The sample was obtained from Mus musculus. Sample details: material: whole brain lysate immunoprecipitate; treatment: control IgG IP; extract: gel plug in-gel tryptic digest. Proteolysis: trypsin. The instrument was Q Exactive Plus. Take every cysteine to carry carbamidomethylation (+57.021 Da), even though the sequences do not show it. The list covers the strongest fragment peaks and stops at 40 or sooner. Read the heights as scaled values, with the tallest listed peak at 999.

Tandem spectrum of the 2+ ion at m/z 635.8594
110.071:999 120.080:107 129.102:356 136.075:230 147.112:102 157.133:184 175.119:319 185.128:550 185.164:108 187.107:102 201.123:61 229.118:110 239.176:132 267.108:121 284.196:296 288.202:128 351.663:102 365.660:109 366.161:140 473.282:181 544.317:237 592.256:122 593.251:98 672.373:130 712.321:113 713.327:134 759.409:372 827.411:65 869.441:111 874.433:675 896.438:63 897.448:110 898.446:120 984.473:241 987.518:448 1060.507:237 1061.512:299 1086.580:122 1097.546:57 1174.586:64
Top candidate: LAVLDSQAGQIR, secure
Modified residues: none | Elemental formula: C54H95N17O18 | Calculated monoisotopic mass: 1269.7041 Da | Precursor mass error: +0.1 ppm | Matched intensity: 46% | Cleavages seen: 9 of 11 | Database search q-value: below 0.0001 | Protein: Pleckstrin homology-like domain family B member 1 (Phldb1, Q6PDH0) | Protein positions: 853-864 | Neutral mass: 1269.704 Da | Order not fixed by the main ion series: L1-A2, G9-Q10
Explained peaks:
a2	157.133
y1	175.119
b2	185.128
LD-CO internal	201.123
LD internal	229.118
b3	284.196
y2	288.202
y4	473.282
y5	544.317
y6	672.373
y7	759.409
y8	874.433
y9	987.518
y10	1086.580